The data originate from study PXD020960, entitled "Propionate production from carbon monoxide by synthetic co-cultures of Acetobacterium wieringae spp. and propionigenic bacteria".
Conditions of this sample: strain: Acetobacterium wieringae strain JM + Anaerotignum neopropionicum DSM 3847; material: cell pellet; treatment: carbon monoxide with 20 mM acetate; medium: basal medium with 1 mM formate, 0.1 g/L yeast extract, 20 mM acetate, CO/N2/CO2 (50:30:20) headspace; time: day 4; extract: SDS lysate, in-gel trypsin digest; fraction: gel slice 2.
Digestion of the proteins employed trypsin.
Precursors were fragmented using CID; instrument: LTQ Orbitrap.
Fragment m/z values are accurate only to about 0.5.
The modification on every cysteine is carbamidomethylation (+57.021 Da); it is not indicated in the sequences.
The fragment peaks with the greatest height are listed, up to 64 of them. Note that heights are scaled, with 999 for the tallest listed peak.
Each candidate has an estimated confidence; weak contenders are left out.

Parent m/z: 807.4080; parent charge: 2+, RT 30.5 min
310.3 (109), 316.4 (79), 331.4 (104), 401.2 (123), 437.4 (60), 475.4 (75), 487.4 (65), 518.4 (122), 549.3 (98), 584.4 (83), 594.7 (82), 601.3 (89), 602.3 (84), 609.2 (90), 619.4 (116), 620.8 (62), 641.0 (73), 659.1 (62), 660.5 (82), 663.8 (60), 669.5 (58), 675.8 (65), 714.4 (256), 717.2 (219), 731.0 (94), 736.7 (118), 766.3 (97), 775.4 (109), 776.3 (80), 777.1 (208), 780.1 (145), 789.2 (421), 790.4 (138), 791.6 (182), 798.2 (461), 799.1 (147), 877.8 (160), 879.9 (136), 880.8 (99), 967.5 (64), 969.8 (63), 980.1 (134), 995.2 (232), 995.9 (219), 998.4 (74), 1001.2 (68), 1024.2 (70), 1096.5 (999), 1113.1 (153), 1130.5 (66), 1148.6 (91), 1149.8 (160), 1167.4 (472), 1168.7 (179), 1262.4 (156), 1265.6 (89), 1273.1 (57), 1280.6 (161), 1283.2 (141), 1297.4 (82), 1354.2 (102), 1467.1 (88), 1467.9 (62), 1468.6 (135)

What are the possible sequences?
VSM(ox)LATDYTDGLALK
Match confidence: 99%

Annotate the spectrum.
| m/z | ion |
|---|---|
| 717.2 | y(7) |
| 995.2 | y(9) |
| 1096.5 | y(10) |
| 1167.4 | y(11) |
| 584.4 | y(11)^2 |
| 1280.6 | y(12) |
| 641.0 | y(12)^2 |
| 714.4 | y(13)^2 |
| 998.4 | b(9) |
| 1262.4 | y(12)-H2O |
| 601.3 | b(6)-H2O |
| 798.2 | parent-H2O^2 |

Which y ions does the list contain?
y7, y9, y10, y11, y12 and y13.

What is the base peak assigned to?
m/z 1096.5, ion y(10), the last 10 residues (TDYTDGLALK), charge 1+.